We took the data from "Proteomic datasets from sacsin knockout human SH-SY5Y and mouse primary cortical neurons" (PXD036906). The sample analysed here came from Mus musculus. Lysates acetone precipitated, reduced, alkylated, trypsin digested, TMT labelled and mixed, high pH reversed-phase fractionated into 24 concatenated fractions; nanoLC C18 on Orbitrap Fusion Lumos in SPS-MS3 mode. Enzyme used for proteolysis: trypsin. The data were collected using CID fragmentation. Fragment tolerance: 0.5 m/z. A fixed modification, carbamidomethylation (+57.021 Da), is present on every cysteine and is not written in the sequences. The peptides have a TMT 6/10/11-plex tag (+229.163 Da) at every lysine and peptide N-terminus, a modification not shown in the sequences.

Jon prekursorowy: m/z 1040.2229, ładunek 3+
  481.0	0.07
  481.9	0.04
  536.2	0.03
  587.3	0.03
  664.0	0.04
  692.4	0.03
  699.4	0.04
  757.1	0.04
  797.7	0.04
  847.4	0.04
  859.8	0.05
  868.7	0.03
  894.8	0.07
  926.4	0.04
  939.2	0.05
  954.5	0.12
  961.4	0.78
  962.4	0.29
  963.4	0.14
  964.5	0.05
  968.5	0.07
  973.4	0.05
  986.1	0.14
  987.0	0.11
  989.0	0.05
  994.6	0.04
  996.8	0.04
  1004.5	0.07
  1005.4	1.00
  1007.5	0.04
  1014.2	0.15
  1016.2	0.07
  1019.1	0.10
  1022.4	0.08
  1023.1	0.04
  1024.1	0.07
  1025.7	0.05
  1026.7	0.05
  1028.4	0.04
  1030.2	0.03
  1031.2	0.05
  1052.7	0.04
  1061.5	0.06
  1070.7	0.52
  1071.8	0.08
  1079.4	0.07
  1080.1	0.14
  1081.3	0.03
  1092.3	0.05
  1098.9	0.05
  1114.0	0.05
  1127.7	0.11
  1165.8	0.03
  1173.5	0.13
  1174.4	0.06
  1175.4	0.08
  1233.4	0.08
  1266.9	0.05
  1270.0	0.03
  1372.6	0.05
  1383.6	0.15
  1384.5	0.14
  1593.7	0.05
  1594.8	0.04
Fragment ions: 536.2 (y2 +CK), 961.4 (y6), 973.4 (y16++), 1030.2 (y17++ +L), 1173.5 (b10), 1383.6 (b12 +PL), 1593.7 (b14 +PL), 1014.2 (b19++), 1079.4 (b20++ +M), 1127.7 (b21++ +P), 847.4 (y5-NH3), 1175.4 (y8-H2O), 954.5 (b18-H2O++), 1005.4 (b19-H2O++), 1070.7 (b20-H2O++), 962.4 (y6 13C), 1174.4 (b10 13C), 1384.5 (b12 13C), 1594.8 (b14 13C)
Putative peptide: TLSSGPSSNLPLPLSSSATMPSIQCK
Reliability: 90%
Monoisotopic mass: 3117.6456 Da | Error: +0.4 ppm | Bonds covered: 8 of 25 | Precursor neutral mass: 3117.647 Da | Order taken from the database: T1-N9, P11-L12, P13-L14, S15-T19, S22-Q24, C25-K26